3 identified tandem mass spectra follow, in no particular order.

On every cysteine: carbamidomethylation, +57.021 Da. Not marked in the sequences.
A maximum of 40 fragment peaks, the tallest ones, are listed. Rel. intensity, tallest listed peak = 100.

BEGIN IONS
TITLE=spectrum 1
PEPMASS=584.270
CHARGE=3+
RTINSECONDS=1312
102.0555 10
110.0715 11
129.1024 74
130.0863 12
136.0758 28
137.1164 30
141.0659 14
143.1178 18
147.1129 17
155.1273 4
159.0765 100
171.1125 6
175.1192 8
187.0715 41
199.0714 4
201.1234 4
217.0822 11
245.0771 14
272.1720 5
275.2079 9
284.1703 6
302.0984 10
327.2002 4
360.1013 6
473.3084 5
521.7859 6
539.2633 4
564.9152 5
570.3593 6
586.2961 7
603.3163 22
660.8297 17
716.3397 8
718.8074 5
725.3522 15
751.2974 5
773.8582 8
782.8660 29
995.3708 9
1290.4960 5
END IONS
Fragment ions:
102.06 immonium E
129.10 y1-H2O
130.09 y1-NH3
136.08 immonium Y
147.11 y1
159.08 a2
187.07 b2
217.08 int. DE-CO
245.08 int. DE
275.21 y2
302.10 b3
327.20 int. PTK
360.10 int. DED
473.31 y4
521.79 y10++
570.36 y5
603.32 y11++
660.83 y12++
725.35 y13++
773.86 y14-H2O++
782.87 y14++
Match: DADEDYGRDSGPPTKK (99%)

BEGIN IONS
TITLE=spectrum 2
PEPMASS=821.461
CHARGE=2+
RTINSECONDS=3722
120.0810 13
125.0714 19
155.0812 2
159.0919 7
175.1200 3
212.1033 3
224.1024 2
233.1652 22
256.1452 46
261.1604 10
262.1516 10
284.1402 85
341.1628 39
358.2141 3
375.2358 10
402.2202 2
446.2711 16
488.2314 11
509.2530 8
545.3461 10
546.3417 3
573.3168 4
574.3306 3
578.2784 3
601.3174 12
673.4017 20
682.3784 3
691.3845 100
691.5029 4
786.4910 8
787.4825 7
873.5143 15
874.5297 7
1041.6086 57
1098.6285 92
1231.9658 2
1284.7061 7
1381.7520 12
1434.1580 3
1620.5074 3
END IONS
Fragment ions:
120.08 immonium F
155.08 int. GP
159.09 immonium W
175.12 y1
233.17 a2
256.15 int. PW-CO
261.16 b2
262.15 y2
284.14 int. PW
341.16 int. PWG
358.21 b3
375.24 y3
446.27 y4
509.25 int. PWGPA
545.35 y5
573.32 a5
601.32 b5
673.40 y6
682.38 y13-H2O++
691.38 y13++
786.49 y7
873.51 y8
1041.61 y10
1098.63 y11
1284.71 y12
1381.75 y13
Match: FIPWGPASIQVALSR (99%)

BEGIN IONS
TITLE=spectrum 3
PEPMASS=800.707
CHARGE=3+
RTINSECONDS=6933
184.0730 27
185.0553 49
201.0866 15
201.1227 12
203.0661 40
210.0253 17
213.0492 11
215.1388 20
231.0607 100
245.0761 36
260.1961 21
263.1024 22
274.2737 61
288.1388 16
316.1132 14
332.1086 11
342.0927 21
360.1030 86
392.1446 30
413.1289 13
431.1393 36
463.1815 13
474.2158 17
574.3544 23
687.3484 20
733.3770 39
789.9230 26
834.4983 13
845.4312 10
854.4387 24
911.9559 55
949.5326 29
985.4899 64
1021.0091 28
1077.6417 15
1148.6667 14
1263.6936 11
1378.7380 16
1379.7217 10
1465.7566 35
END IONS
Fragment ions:
201.09 int. EA
201.12 int. IS
203.07 a2
213.05 b2-H2O
231.06 b2
245.08 int. DE
260.20 y2
263.10 int. FD
316.11 int. DEA
332.11 a3
342.09 b3-H2O
360.10 b3
392.14 int. FDE
413.13 b4-H2O
431.14 b4
463.18 int. DEAF
574.35 y5
733.38 y13++
789.92 y14++
845.43 y15-H2O++
854.44 y15++
911.96 y16++
949.53 y8
985.49 y17++
1021.01 y18++
1148.67 y10
1263.69 y11
1465.76 y13
Match: DDEAFDEISDDAKDFISNLLK (99%)

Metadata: Sampled organism(s): Homo sapiens. Peptides were fragmented with HCD.